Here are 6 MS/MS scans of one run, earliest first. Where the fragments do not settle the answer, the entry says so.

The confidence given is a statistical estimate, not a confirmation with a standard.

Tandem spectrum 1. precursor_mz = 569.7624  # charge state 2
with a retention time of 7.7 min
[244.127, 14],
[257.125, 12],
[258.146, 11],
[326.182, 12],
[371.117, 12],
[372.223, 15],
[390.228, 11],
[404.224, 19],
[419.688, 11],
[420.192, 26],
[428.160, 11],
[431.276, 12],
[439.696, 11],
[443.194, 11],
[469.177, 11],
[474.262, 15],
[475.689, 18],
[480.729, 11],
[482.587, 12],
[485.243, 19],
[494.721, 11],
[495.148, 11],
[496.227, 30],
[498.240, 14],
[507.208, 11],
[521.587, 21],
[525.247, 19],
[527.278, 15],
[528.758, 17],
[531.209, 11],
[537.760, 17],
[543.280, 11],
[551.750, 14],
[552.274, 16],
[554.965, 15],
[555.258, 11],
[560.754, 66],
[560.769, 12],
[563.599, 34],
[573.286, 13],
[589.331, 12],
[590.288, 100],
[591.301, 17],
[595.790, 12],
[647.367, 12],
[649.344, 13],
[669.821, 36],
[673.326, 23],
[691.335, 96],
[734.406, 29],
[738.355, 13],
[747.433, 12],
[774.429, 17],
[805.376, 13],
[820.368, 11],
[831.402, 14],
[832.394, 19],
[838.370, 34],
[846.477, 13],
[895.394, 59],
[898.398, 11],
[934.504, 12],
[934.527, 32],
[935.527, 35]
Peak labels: 404.224 is y4; 590.288 is y6 +GE; 691.335 is y7 +T; 838.370 is y8 +M[Oxidation]; 419.688 is y8++; 895.394 is y9 +G; 244.127 is b3 +SGV; 673.326 is y7-H2O; 537.760 is precursor-CH4SO++; 560.754 is precursor-H2O++
Potential peptides:
1) SGVGM[Oxidation]TGEAGRT (0.90)

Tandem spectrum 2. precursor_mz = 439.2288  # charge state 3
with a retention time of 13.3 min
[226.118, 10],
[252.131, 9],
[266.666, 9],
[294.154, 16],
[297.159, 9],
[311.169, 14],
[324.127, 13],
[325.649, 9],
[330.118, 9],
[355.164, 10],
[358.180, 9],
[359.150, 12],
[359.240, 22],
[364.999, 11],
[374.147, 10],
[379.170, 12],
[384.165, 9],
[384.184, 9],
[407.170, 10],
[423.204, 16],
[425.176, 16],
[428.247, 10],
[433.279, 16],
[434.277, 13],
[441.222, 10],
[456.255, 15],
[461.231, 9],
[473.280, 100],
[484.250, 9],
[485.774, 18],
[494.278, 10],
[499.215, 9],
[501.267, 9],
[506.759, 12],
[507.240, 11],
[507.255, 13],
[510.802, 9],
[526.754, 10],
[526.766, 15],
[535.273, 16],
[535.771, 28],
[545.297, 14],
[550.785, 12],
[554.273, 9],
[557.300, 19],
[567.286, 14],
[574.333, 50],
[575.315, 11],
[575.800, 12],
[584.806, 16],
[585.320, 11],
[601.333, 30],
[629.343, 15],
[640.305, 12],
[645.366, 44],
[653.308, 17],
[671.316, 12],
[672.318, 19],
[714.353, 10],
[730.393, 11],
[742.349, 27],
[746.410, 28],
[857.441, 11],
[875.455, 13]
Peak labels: 359.240 is y3 +IAR; 473.280 is y4 +N; 574.333 is y5 +T; 645.366 is y6 +A; 746.410 is y7 +T; 875.455 is y8 +E; 506.759 is y9++ +H; 535.273 is y10++ +G; 584.806 is y11++ +V; 441.222 is b4; 671.316 is b6 +ET; 742.349 is b7 +A; 535.771 is b10++ +TNI; 456.255 is y4-NH3; 557.300 is y5-NH3; 857.441 is y8-H2O; 526.754 is y10-NH3++; 575.800 is y11-H2O++; 653.308 is b6-H2O; 526.766 is b10-H2O++; 714.353 is a7; 294.154 is internal-VGH; 324.127 is internal-GHE; 425.176 is internal-GHET
Potential peptides:
1) FVGHETATNIAR (0.99)

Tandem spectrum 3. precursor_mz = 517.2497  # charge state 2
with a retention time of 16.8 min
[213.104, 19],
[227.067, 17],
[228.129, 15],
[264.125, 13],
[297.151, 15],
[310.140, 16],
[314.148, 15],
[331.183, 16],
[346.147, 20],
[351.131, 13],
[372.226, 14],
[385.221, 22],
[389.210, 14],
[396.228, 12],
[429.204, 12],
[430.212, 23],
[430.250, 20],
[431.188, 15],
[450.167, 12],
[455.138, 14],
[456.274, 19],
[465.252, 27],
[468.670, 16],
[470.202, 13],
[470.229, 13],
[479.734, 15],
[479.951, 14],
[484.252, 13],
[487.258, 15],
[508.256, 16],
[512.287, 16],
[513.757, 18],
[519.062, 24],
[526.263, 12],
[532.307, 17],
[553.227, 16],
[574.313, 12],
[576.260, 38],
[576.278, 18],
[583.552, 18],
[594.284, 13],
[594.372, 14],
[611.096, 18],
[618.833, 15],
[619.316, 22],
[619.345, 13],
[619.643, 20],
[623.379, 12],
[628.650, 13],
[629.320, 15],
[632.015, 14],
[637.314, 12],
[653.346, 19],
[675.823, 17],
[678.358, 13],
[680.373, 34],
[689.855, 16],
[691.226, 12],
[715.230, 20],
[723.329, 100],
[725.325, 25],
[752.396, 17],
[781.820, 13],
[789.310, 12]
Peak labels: 576.260 is y6; 723.329 is y7 +F; 479.734 is y10-H2O++; 508.256 is precursor-H2O++
Potential peptides:
1) GGPVFGAGKDE (0.60)

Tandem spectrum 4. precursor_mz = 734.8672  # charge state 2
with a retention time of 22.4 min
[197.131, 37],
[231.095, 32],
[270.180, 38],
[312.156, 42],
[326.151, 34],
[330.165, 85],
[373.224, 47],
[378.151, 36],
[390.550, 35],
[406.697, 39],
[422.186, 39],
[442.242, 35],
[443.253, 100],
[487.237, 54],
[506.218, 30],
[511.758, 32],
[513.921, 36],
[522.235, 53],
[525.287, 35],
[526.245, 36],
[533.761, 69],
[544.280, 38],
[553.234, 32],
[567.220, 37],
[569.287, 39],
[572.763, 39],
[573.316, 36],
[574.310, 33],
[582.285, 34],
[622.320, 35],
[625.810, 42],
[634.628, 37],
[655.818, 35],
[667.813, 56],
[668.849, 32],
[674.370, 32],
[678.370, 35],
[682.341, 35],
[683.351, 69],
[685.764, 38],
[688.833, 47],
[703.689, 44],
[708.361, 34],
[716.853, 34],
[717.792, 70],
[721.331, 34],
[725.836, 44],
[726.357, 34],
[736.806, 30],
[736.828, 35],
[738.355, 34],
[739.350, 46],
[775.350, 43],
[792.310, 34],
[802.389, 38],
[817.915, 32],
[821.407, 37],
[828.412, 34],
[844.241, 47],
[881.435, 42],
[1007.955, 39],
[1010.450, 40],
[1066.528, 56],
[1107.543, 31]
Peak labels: 330.165 is b3 +ESL; 443.253 is b4 +I; 881.435 is b8; 1066.528 is b10 +NA; 533.761 is b10++; 582.285 is b11++ +P; 682.341 is b13++ +VT; 312.156 is b3-H2O; 726.357 is precursor-NH3++
Potential peptides:
1) ESLITEAHNAPVTS (0.30)

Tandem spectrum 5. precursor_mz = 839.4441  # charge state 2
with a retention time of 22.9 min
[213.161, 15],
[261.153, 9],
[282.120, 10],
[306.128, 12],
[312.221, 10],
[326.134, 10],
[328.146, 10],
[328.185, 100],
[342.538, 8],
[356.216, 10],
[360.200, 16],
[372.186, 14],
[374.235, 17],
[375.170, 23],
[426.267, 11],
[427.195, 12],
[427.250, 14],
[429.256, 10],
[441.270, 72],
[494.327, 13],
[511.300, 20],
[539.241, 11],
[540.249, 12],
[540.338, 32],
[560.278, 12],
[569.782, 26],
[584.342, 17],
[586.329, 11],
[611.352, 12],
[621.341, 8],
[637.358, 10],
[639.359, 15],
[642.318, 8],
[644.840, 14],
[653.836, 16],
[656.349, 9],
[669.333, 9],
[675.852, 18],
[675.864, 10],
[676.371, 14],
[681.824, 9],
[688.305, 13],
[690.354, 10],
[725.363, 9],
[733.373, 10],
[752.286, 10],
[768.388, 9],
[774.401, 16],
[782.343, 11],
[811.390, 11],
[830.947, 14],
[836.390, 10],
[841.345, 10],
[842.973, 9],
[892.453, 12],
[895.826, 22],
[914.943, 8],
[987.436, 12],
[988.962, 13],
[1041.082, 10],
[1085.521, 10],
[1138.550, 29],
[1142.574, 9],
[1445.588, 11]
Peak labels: 261.153 is y2 +KN; 374.235 is y3 +L; 511.300 is y4 +H; 639.359 is y5 +Q; 768.388 is y6 +E; 1138.550 is y10; 569.782 is y10++; 675.864 is y12++ +LV; 328.185 is b3 +IDV; 441.270 is b4 +L; 540.338 is b5 +V; 892.453 is y8-H2O; 774.401 is y14-NH3++; 637.358 is b6-NH3; 830.947 is precursor-NH3++; 213.161 is internal-VL; 426.267 is internal-VLVN; 676.371 is y12++ M+1
Potential peptides:
1) IDVLVNNAAEQHLKN (0.85)
2) IVDLVNNAAEQHLKN (0.10)
Two adjacent residues could be the other way round.

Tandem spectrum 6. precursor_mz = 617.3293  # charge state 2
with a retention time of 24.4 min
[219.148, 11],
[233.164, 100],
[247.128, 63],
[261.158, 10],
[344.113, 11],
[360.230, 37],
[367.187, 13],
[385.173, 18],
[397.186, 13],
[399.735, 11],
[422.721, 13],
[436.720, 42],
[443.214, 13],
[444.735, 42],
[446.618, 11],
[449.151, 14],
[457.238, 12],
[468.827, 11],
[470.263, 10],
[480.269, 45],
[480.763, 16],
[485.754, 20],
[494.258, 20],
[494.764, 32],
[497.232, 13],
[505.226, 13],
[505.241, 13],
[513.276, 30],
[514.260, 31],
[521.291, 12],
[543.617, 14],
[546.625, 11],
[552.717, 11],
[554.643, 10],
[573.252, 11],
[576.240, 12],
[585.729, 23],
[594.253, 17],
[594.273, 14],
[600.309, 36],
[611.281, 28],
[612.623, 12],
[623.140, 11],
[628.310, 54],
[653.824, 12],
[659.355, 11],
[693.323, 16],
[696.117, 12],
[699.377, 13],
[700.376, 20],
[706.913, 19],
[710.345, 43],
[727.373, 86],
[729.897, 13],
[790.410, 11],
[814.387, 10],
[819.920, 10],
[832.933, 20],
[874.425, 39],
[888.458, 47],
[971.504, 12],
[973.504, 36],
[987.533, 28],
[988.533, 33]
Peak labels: 247.128 is y2 +VE; 874.425 is y8; 973.504 is y9 +V; 261.158 is b2 +FL; 360.230 is b3 +V; 888.458 is b8; 444.735 is b8++; 987.533 is b9 +V; 494.258 is b9++; 443.214 is y4-NH3; 457.238 is b4-H2O; 699.377 is b6-H2O; 700.376 is b6-NH3; 485.754 is b9-NH3++; 233.164 is a2; 988.533 is b9 M+1
Potential peptides:
1) FLVDKNGNVVE (0.60)

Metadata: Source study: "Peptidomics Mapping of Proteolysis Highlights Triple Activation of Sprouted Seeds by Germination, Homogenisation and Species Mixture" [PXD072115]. Tandem mass spectra were obtained on timsTOF Pro.